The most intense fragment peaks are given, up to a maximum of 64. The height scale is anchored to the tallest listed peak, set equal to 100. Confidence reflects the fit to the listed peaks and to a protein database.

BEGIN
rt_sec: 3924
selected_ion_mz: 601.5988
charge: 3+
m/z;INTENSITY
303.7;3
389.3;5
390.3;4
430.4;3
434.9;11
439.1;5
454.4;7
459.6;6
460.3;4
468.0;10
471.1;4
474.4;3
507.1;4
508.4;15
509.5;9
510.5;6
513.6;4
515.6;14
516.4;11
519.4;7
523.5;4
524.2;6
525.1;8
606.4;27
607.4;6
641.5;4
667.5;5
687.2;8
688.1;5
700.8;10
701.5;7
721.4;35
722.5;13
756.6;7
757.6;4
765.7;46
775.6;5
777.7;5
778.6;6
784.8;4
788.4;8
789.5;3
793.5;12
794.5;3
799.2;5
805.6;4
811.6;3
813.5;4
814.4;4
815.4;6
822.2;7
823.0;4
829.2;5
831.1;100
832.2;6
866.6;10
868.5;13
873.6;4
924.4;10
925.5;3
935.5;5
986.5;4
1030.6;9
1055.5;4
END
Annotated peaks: 606.4 y5, 721.4 y6, 868.5 y7, 434.9 y7^2, 508.4 y8^2, 700.8 y11^2, 765.7 y12^2, 831.1 y13^2, 866.6 y14^2, 788.4 b7, 935.5 b8, 793.5 b13^2, 468.0 b8^2 or y11^3, 607.4 y5+i, 722.5 y6+i, 789.5 b7+i
Matches:
- AAMERDNFM[Oxidation]DPYQAK	confident, 99%
Modified residues: oxidation on M9 | Precursor mass error: -1.0 ppm | Bonds covered: 9 of 14 | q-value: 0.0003 | Species: Bdellovibrio bacteriovorus | Precursor neutral mass: 1801.775 Da

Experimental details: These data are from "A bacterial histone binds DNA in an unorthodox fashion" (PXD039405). Sample details: organism: Bdellovibrio bacteriovorus; material: cells; extract: sucrose gradient top fraction (soluble cytosolic proteins); method: LTQ Orbitrap Velos, CID, 120 min stepped gradient. Protease for the digest: trypsin. Peptides were fragmented with CID. Fragments were measured at unit resolution, so match them within 0.5 m/z.